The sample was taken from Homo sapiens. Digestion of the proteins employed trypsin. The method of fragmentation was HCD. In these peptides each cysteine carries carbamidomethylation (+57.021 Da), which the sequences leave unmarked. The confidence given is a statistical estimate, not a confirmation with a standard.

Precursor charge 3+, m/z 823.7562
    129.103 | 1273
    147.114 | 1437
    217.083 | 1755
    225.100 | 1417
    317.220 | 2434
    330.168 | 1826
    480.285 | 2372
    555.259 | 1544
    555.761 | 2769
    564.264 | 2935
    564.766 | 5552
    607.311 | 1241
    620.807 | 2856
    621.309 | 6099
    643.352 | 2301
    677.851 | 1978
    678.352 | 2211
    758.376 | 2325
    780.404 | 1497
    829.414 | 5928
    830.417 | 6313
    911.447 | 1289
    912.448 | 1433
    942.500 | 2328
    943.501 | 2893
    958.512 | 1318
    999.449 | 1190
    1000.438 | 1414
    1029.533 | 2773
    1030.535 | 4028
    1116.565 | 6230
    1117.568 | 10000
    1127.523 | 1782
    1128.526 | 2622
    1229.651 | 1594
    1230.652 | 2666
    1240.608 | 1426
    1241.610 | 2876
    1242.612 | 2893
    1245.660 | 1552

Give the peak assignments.
* 147.114 = y1 +K
* 317.220 = y3 +GI
* 480.285 = y4 +Y
* 643.352 = y5 +Y
* 758.376 = y6 +D
* 829.414 = y7 +A
* 942.500 = y8 +I
* 1029.533 = y9 +S
* 1116.565 = y10 +S
* 1229.651 = y11 +I
* 780.404 = b7
* 911.447 = b8 +M
* 1127.523 = b10 +SE
* 564.264 = b10++
* 1240.608 = b11 +L
* 620.807 = b11++
* 129.103 = y1-H2O
* 555.259 = b10-H2O++
* 330.168 = internal SEL
* 830.417 = y7 isotope
* 912.448 = b8 isotope

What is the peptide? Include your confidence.
KSHEVQAMSELISSIADYYGIK, 0.99

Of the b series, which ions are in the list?
b7, b8, b10 and b11.

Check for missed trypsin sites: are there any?
The peptide has 1, after K1.

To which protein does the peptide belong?
Probable methyltransferase-like protein 25 (METTL25, Q8N6Q8), residues 155 to 176.